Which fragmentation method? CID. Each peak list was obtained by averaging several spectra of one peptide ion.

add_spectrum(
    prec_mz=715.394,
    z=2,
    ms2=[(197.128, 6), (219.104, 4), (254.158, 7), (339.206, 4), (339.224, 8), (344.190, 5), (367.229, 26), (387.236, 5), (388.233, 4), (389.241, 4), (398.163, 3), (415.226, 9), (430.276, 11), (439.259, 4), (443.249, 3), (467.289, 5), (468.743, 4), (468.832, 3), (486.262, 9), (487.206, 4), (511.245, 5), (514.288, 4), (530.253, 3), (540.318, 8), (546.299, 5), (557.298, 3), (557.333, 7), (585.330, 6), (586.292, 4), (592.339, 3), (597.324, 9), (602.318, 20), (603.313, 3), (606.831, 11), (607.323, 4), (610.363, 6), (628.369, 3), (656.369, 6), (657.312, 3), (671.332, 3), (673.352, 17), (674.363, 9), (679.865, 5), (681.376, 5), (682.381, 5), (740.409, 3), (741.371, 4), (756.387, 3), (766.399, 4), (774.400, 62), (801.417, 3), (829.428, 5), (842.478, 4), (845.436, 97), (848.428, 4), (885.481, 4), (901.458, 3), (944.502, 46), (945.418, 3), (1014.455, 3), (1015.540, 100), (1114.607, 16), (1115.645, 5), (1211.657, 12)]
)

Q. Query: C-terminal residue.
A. That is arginine (R).

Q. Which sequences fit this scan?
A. AFPVAVATAGDLAAR, 99%

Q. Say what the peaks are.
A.
197.128: int(PV)
344.190: int(FPV)
367.229: int(PVAV)
387.236: a4
415.226: b4
430.276: y4
486.262: b5
557.333: a6
585.330: b6
597.324: y13-H2O^2
602.318: y6
603.313: y6 iso1
628.369: a7
656.369: b7
673.352: y7
674.363: y7 iso1
679.865: y14^2
756.387: y8-H2O
774.400: y8
845.436: y9
944.502: y10
1015.540: y11
1114.607: y12
1211.657: y13